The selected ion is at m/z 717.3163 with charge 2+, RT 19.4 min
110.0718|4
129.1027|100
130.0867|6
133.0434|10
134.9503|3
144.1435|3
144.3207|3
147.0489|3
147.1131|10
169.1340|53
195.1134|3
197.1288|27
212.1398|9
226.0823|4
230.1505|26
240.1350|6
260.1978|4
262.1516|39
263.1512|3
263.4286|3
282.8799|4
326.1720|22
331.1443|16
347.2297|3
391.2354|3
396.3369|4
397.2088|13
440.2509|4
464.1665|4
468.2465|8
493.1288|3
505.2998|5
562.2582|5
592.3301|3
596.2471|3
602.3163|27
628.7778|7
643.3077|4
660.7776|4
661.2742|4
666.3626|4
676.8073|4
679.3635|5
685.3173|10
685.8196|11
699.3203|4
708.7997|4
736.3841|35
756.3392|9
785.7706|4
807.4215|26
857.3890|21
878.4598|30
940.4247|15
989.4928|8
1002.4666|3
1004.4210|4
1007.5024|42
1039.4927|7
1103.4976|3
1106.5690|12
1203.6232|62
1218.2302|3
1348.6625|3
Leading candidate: IGC[Carbamidomethyl]VM[Oxidation]TGHNADSR
Certainty: 0.90
Modified residues: carbamidomethylation on C3 and oxidation on M5
Elemental formula: C55H92N20O21S2
Monoisotopic mass: 1432.6187 Da
Bond coverage: 8 of 12
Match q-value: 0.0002
Protein: Proteasome subunit alpha type (LOC115597562, A0A671UPK0)
Position in protein: 76-88
Taxon: Sparus aurata
Peak labels:
m/z 110.0718: imm(H)
m/z 133.0434: imm(C(cam))
m/z 262.1516: y2+
m/z 331.1443: b3+
m/z 562.2582: y5+
m/z 628.7778: y12-CH4SO++
m/z 660.7776: y12++
m/z 661.2742: y12++ iso1
m/z 685.3173: p-CH4SO++
m/z 685.8196: p-CH4SO++ iso1
m/z 699.3203: y6+
m/z 708.7997: p-NH3++
m/z 756.3392: y7+
m/z 857.3890: y8+
m/z 940.4247: y9-CH4SO+
m/z 1004.4210: y9+
m/z 1039.4927: y10-CH4SO+
m/z 1103.4976: y10+
Looks chimeric with: TKPVEAAGSSTGSIK, 2+, precursor 716.89. Ions: y1+ 147.1131, b2+ 230.1505, y2+ 260.1978, y3+ 347.2297, y5+ 505.2998, y6+ 592.3301, y7+ 679.3635, y8+ 736.3841, y9+ 807.4215, y10+ 878.4598, y11+ 1007.5024, y12+ 1106.5690, y13+ 1203.6232

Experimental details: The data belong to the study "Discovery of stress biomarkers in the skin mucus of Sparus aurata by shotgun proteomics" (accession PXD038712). Organism(s): Sparus aurata. Digestion was done with trypsin. The peptides were measured on Q Exactive.